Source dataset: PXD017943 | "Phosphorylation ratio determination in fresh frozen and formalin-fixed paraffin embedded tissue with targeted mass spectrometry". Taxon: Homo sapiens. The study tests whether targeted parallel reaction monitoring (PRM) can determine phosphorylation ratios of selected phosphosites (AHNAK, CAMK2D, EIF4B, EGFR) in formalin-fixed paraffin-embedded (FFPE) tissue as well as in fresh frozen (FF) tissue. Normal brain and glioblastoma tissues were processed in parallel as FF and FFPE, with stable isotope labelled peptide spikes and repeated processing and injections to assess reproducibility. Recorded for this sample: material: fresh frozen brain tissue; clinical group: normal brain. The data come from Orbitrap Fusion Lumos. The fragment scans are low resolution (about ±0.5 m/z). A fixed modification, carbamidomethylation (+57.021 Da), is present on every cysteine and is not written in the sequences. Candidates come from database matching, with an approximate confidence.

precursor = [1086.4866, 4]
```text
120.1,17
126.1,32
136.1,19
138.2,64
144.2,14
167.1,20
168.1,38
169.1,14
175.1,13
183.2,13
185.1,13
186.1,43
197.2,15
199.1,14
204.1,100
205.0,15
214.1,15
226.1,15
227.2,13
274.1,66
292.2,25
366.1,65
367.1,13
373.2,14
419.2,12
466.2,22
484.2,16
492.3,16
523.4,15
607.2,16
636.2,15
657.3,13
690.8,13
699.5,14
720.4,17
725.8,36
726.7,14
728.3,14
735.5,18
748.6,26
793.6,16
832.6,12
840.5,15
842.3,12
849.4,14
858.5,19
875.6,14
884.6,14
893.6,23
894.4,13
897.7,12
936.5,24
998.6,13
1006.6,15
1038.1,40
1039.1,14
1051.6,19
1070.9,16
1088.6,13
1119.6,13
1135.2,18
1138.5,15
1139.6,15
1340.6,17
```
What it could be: no reliable match